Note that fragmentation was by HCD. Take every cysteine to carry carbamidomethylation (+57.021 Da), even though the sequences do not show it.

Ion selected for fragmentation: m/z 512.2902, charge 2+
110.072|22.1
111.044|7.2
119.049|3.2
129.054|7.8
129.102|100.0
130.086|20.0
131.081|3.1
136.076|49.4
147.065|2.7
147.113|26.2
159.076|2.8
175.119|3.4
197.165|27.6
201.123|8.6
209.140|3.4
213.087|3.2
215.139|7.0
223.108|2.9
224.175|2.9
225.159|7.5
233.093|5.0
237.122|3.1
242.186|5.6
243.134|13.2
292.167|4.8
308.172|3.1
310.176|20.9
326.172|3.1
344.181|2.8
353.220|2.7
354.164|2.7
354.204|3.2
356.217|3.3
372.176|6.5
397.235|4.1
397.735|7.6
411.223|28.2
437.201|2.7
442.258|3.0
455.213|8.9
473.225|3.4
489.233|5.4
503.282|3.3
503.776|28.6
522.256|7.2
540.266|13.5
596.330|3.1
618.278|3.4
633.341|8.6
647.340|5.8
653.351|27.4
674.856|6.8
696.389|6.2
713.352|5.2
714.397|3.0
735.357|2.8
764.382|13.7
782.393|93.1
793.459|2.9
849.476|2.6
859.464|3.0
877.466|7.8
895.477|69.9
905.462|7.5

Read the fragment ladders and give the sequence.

The precursor at m/z 512.2902, charge 2+, has a neutral mass of 1022.566 Da.

Take water plus a proton (19.018) as the start and read the y series from the C-terminus:
y1 147.113: +128.095 = K
y2 310.176: +163.063 = Y
y3 411.223: +101.047 = T
y4 540.266: +129.043 = E
y5 653.351: +113.085 = L/I
y6 782.393: +129.042 = E
y7 895.477: +113.084 = L/I
What remains between the final y ion and the whole peptide (MH+)? 128.10 = K

We read the b series from the N-terminus, starting from a proton (1.007):
b2 242.186: +241.179 = a gap that could be K + L/I
b? 714.397: +472.211 = a stretch of undetermined residues
b? 877.466: +163.069 = Y
From the last b ion to the whole peptide (MH+, less water): 128.10 = K

The sequence assigned to this spectrum is KIELETYK, and its computed mass is 1022.565 Da. The mass differences alone cannot distinguish L from I.

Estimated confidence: 99%
Identified fragments:
  129.102 y1-H2O
  130.086 y1-NH3
  136.076 imm. Y
  147.113 y1
  215.139 IE-CO internal
  224.175 b2-H2O
  225.159 b2-NH3
  242.186 b2
  243.134 IE internal
  292.167 y2-H2O
  310.176 y2
  326.172 LET-H2O internal
  344.181 LET internal
  353.220 b3-H2O
  354.164 ELE-H2O internal
  354.204 b3-NH3
  356.217 IEL internal
  372.176 ELE internal
  411.223 y3
  473.225 ELET internal
  503.282 p-H2O++
  503.776 p-NH3++
  522.256 y4-H2O
  540.266 y4
  596.330 b5-NH3
  653.351 y5
  696.389 b6-H2O
  714.397 b6
  764.382 y6-H2O
  782.393 y6
  849.476 a7
  877.466 b7
  895.477 y7